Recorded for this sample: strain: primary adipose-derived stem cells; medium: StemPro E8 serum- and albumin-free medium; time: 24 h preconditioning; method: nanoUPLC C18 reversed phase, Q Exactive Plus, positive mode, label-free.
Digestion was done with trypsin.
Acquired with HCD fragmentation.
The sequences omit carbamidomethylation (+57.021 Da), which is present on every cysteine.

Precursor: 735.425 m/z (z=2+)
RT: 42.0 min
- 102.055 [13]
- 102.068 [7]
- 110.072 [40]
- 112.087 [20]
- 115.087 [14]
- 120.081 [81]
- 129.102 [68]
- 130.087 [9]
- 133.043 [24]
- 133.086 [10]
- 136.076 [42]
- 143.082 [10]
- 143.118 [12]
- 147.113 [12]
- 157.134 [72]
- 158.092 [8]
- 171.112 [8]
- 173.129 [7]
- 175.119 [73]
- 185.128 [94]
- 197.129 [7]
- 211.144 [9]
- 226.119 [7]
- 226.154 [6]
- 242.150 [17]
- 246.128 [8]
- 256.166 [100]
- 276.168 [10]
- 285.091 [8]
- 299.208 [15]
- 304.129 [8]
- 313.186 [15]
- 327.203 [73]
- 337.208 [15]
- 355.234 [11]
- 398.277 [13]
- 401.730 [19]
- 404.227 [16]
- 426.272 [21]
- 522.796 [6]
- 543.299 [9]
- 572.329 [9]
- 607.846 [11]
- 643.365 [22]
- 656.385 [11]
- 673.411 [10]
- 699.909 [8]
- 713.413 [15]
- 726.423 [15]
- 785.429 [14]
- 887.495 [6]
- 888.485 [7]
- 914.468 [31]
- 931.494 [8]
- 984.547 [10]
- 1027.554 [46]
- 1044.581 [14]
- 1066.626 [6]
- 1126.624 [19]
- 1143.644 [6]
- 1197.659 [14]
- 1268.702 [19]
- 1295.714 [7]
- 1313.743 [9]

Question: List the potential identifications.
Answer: ALAAVLEELRQTR - 99%

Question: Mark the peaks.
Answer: 102.055 imm E, 112.087 imm R-NH3, 115.087 int(AA-CO), 143.082 int(AA), 143.118 int(AV-CO), 157.134 a2, 158.092 y1-NH3, 171.112 int(AV), 175.119 y1, 185.128 b2, 242.150 int(AAV), 256.166 b3, 276.168 y2, 299.208 a4, 327.203 b4, 355.234 int(LAAV), 398.277 a5, 401.730 y6^2, 404.227 y3, 426.272 b5, 522.796 y8^2, 543.299 y4-NH3, 572.329 y9^2, 607.846 y10^2, 643.365 y11^2, 656.385 y5-NH3, 673.411 y5, 699.909 y12^2, 726.423 precursor-H2O^2, 785.429 y6-NH3, 914.468 y7-NH3, 931.494 y7, 1027.554 y8-NH3, 1044.581 y8, 1066.626 b10, 1126.624 y9-NH3, 1143.644 y9, 1197.659 y10-NH3, 1268.702 y11-NH3

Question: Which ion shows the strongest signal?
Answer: Ion b3 is the peak at m/z 256.166: the first 3 residues (ALA), charge 1+.

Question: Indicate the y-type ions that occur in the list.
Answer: y1, y2, y3, y5, y6, y7, y8, y9, y10, y11 and y12.

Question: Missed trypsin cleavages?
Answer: Total missed: 1 (after R10).

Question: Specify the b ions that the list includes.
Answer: b2, b3, b4, b5 and b10.